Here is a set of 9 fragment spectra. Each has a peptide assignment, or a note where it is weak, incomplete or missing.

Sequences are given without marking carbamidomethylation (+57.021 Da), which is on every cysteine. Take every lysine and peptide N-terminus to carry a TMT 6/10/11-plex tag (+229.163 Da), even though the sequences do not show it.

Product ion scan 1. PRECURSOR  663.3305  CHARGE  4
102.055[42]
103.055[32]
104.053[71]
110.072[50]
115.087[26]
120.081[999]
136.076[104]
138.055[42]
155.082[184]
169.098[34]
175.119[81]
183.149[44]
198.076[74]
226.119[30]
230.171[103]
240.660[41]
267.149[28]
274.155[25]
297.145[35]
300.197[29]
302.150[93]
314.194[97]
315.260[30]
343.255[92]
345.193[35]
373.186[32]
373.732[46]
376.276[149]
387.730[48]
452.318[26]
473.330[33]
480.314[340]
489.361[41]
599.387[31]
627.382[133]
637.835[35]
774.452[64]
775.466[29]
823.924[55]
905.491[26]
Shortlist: unassigned
Neutral mass: 2649.293 Da

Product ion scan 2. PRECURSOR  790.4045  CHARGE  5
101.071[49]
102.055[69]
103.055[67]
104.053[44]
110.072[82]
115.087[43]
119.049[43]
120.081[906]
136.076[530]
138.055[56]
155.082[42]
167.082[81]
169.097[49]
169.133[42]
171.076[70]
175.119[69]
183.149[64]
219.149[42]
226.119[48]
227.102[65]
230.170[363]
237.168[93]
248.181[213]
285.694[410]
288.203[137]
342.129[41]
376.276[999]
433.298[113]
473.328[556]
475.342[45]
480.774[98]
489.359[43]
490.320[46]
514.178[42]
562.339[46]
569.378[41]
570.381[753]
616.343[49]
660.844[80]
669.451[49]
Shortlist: unknown
Neutral mass: 3946.986 Da

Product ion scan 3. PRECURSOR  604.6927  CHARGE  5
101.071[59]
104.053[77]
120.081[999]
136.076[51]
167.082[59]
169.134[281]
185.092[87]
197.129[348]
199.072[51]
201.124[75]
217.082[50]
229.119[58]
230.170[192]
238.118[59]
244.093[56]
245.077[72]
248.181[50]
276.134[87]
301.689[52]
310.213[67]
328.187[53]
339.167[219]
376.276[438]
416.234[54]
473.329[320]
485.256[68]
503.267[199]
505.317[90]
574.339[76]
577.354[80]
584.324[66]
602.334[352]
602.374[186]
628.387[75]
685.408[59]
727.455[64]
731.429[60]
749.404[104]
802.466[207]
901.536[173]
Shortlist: unassigned
Neutral mass: 3018.427 Da

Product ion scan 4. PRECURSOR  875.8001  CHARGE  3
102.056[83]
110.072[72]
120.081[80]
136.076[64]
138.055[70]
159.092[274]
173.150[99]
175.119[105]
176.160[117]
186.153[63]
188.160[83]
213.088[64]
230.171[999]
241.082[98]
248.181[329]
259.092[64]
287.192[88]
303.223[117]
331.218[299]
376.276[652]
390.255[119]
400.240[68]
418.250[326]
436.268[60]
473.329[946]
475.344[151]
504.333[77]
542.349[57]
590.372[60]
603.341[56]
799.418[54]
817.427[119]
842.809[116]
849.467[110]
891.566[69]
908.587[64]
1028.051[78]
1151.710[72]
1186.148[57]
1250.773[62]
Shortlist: no peptide assigned
Neutral mass: 2624.378 Da

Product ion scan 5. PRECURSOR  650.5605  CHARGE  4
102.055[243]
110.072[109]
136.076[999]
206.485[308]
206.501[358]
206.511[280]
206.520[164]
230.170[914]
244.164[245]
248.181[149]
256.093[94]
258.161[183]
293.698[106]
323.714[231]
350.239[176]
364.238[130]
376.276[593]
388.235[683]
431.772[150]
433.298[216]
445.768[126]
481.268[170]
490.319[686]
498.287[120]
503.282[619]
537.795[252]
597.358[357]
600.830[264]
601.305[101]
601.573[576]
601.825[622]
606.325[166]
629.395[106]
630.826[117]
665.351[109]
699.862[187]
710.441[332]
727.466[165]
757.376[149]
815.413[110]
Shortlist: {"REVLYDS[+79.9663]EGLS[+79.9663]GEERGGK": "99%"}
Molecular formula: C98[13C]8H175N27[15N]2O42P2
Precursor error: -0.2 ppm
From protein: Splicing factor, arginine/serine-rich 19 (SCAF1, Q9H7N4)
Residues: 728-745
Neutral mass: 2598.213 Da
Matched peaks: immonium E 102.055 | immonium Y 136.076 | whole tag 230.170 | b2²⁺ 258.161 | y4²⁺ 323.714 | b4²⁺ 364.238 | y1 376.276 | y5²⁺ 388.235 | y2 433.298 | b5²⁺ 445.768 | y7²⁺ 481.268 | y3 490.319 | b2-NH3 498.287 | b6²⁺ 503.282 | b7-H3PO4²⁺ 537.795 | b3-NH3 597.358 | y10-H3PO4²⁺ 600.830 | y4-NH3 629.395 | b9-H3PO4²⁺ 630.826 | y11-H3PO4²⁺ 665.351 | b4-NH3 710.441 | b4 727.466

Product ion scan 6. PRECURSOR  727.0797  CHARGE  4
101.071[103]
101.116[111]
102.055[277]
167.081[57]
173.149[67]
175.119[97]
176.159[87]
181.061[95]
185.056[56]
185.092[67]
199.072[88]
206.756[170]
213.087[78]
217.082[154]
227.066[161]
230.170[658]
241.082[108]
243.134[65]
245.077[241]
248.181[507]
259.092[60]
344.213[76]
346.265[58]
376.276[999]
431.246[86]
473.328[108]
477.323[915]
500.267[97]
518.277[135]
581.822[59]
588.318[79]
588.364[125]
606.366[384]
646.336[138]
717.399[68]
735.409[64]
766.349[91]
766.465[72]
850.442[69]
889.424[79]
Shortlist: {"NSSQQDNSSRES[+79.9663]PSLEDEETK": "65%", "NSSQQDNS[+79.9663]SRESPSLEDEETK": "15%", "NSSQQDNSS[+79.9663]RESPSLEDEETK": "15%"}
The fragments leave the site open.
From protein: Remodeling and spacing factor 1 (RSF1, Q96T23)
Residues: 216-236
Neutral mass: 2904.290 Da
Matched peaks under the best match: immonium Q 101.071 | immonium E 102.055 | internal PS-H2O 167.081 | internal PS 185.092 | internal ED-CO 217.082 | internal ED-H2O 227.066 | whole tag 230.170 | internal EE-H2O 241.082 | internal LE 243.134 | internal ED 245.077 | internal EE 259.092 | b1 344.213 | y1 376.276 | b2 431.246 | y2 477.323 | b3-H2O 500.267 | b3 518.277 | y3-H2O 588.364 | y3 606.366 | b4 646.336 | y4-H2O 717.399 | y4 735.409 | b12-H3PO4²⁺ 766.349 | y5 850.442 | b6 889.424

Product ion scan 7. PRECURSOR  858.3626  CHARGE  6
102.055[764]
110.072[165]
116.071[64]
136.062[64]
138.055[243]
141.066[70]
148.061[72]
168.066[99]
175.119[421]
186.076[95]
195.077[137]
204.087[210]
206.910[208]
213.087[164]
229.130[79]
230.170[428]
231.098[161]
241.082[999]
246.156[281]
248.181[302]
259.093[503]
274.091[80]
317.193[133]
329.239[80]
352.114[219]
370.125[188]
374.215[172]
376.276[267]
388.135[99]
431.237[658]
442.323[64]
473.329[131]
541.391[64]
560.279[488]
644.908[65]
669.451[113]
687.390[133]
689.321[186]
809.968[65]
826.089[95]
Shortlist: no confident match
Neutral mass: 5144.132 Da

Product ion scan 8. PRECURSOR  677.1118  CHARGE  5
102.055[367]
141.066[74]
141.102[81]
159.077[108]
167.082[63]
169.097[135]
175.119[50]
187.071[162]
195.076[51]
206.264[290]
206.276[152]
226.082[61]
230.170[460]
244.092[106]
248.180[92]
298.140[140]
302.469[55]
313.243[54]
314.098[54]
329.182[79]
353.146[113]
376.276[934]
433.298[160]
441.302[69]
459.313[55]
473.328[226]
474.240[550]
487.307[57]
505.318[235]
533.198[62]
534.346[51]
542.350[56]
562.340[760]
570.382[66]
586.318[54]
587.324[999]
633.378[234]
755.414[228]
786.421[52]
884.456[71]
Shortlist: unknown
Neutral mass: 3380.523 Da

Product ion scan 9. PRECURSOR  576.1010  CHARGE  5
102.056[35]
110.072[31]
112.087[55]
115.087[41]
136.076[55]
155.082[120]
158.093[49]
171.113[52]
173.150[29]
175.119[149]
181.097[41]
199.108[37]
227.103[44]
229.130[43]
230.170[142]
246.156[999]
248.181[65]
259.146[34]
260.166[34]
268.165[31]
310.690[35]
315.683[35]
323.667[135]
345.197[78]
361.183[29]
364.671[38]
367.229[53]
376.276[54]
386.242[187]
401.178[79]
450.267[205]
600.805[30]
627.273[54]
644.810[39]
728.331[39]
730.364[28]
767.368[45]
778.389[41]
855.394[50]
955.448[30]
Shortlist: none found
Neutral mass: 2875.469 Da

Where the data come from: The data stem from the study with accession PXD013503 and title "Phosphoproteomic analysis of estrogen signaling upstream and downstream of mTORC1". Sample species: Homo sapiens. The mass spectrometer used for acquisition was Q Exactive.